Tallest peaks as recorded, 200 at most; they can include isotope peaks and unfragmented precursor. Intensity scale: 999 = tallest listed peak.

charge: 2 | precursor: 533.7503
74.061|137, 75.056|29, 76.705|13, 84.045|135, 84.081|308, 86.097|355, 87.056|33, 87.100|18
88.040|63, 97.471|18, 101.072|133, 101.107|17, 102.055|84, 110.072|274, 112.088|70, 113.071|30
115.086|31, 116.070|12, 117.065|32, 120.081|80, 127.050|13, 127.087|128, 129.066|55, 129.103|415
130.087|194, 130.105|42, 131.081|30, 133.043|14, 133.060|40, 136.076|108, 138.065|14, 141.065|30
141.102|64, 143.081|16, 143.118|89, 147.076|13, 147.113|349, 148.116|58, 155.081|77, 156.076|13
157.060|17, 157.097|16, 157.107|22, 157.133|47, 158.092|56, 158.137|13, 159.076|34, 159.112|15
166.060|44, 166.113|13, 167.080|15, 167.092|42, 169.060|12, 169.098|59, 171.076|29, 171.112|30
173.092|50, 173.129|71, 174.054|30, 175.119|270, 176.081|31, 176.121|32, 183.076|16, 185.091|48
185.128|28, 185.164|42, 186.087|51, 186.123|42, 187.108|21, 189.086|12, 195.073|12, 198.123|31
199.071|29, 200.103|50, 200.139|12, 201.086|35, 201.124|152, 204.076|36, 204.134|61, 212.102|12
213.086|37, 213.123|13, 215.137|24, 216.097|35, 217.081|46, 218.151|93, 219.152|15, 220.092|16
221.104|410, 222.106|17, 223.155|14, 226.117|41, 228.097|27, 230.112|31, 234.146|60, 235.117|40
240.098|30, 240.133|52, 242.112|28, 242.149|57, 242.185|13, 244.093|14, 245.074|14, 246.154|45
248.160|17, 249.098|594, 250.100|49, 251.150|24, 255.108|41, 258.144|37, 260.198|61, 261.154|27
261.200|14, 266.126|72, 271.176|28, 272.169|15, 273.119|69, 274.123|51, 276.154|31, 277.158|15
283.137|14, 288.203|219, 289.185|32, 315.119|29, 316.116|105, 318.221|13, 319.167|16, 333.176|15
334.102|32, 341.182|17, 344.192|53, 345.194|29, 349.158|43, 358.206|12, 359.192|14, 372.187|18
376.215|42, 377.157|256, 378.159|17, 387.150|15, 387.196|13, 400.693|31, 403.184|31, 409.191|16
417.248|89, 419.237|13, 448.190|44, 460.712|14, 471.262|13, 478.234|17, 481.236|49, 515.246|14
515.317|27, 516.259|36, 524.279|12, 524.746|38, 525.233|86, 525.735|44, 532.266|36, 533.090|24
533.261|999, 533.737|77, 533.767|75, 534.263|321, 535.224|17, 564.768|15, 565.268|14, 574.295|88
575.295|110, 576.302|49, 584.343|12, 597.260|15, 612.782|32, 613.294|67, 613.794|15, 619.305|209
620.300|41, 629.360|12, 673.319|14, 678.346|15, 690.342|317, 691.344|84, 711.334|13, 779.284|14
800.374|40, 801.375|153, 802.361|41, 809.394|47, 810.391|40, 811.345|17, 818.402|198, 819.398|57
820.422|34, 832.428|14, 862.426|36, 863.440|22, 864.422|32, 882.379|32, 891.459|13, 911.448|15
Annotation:
- 84.05: a1
- 86.10: Imm-L/I
- 87.10: Imm-L/I isotope
- 88.04: Imm-D
- 101.07: Imm-Q
- 102.06: Imm-E
- 110.07: Imm-H
- 112.09: Imm-R-NH3
- 131.08: internal AS-CO
- 141.07: internal AS-H2O
- 157.11: y1-H2O
- 158.09: y1-NH3
- 159.08: internal AS
- 175.12: y1
- 176.12: y1 isotope
- 200.10: internal QA
- 221.10: a2
- 222.11: a2 isotope
- 249.10: b2
- 250.10: b2 isotope
- 266.13: internal HQ
- 271.18: y2-NH3
- 288.20: y2
- 349.16: a3
- 377.16: b3
- 378.16: b3 isotope
- 417.25: y3
- 448.19: b4
- 478.23: y8^2
- 515.25: y4-NH3
- 524.75: prec-H2O^2
- 525.23: prec-NH3^2
- 525.74: prec-NH3^2 isotope
- 619.31: y5
- 673.32: y6-NH3
- 690.34: y6
- 691.34: y6 isotope
- 801.38: y7-NH3
- 818.40: y7
- 819.40: y7 isotope
Top candidate: [Gln->pyro-Glu]-QHQASDEIR [0.99]
Mods: cyclisation to pyroglutamate on the N-terminus; Error: +2.0 ppm; Intensity explained: 37%; Bond coverage: 7 of 8; Protein: Spectrin beta chain, erythrocytic (Sptb, P15508); Location: 1964-1972; Species: Mus musculus; Observed mass: 1065.486 Da; Order not fixed by the main ion series: S5-D6

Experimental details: Source organism: Mus musculus. Protease for the digest: trypsin. Tandem mass spectra were obtained on Q Exactive Plus by means of HCD fragmentation.